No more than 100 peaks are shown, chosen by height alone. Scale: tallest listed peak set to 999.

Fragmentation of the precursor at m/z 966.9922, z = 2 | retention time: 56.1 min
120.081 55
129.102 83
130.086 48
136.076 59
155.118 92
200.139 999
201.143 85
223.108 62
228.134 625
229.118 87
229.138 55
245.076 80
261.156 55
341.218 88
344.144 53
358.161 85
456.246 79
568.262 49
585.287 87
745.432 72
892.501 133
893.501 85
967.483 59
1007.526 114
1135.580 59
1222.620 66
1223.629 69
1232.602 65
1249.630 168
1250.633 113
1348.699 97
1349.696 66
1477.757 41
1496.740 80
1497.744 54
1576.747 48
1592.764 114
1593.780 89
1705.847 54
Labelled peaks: 120.081: imm F, 129.102: y1-H2O, 130.086: y1-NH3, 200.139: a2, 201.143: a2 isotope, 228.134: b2, 229.118: internal ID, 229.138: b2 isotope, 245.076: internal DE, 261.156: y2, 341.218: b3, 344.144: internal DEV, 358.161: internal IDE, 456.246: b4, 585.287: b5, 745.432: y6, 892.501: y7, 893.501: y7 isotope, 1007.526: y8, 1135.580: y9, 1232.602: y10-NH3, 1249.630: y10, 1250.633: y10 isotope, 1348.699: y11, 1349.696: y11 isotope, 1592.764: y13, 1593.780: y13 isotope, 1705.847: y14
Interpretation: [+57.0215]-GLIDEVNQDFTNRINK
Certainty: more likely than not

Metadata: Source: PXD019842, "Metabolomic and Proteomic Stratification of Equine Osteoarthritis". The sample derives from Equus caballus. Recorded for this sample: material: synovial fluid; extract: ProteoMiner depleted. The proteins had been digested by trypsin. The measurements were made on Q Exactive.